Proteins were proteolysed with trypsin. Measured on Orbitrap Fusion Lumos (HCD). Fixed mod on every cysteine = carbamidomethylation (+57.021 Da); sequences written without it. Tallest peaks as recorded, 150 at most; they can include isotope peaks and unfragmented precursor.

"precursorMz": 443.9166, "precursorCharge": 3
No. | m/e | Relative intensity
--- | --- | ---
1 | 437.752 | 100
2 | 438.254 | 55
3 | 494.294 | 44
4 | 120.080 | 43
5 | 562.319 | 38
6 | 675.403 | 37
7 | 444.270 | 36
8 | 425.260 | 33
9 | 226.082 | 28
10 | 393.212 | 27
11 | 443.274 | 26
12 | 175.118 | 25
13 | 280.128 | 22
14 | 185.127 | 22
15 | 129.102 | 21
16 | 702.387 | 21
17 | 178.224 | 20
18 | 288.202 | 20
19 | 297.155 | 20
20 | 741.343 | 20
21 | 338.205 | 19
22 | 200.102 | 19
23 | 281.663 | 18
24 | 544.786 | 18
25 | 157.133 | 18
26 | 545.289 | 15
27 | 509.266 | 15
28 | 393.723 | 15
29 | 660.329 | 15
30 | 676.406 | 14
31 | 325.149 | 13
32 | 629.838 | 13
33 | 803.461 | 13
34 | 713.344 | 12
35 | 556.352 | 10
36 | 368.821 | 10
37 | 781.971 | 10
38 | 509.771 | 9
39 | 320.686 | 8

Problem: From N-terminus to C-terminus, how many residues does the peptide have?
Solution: It has 11 residues.

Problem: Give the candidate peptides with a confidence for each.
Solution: {"ENVIAQLHHLR": 0.99}

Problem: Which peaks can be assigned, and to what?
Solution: 157.13 [int IA-28]; 175.12 [y1]; 185.13 [int IA]; 200.10 [int AQ]; 226.08 [b2-18]; 281.66 [y4(2+)]; 288.20 [y2]; 325.15 [b3-18]; 338.21 [y5(2+)]; 393.72 [y6-17(2+)]; 425.26 [y3]; 437.75 [y7(2+)]; 438.25 [y7(2+)+i]; 494.29 [y8(2+)]; 509.27 [b5-18]; 562.32 [y4]; 675.40 [y5]; 676.41 [y5+i]; 803.46 [y6]

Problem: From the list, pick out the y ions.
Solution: y1, y2, y3, y4, y5, y6, y7 and y8.

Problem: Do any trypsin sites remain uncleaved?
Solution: Missed sites: 0.

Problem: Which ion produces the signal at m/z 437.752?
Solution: The m/z 437.752 peak is y7(2+), meaning the last 7 residues (AQLHHLR), charge 2+.